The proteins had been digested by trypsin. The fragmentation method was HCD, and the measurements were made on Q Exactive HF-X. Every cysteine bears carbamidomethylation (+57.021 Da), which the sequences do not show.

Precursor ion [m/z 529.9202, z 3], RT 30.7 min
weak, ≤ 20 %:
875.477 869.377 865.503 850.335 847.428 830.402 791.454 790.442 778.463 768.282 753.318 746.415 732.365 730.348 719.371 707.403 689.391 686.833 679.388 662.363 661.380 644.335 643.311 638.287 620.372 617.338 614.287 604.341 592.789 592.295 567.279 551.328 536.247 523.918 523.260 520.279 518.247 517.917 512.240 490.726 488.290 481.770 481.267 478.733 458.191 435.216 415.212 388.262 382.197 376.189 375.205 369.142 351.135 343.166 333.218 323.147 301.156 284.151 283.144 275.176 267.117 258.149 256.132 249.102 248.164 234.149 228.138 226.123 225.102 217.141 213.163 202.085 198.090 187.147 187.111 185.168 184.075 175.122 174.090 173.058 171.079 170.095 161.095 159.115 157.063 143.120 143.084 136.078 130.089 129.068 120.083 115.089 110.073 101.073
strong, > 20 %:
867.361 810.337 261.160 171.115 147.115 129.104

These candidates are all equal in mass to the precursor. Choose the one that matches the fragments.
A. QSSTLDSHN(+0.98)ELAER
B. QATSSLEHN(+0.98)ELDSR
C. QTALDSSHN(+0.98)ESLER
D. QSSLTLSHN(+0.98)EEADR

Choice A, QSSTLDSHN(+0.98)ELAER. The b and y ion matches total 11 for A, 3 for B, 3 for C and 6 for D.

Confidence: near certain, 99%
Explained peaks:
101.073	a1
110.073	Imm-H
175.122	y1
198.090	b2-18
375.205	y3
435.216	y7(2+)
478.733	y8(2+)
488.290	y4
523.918	prec-18(3+)
536.247	y9(2+)
592.789	y10(2+)
614.287	b6-18
617.338	y5
643.311	y11(2+)
686.833	y12(2+)
730.348	y13(2+)
732.365	y6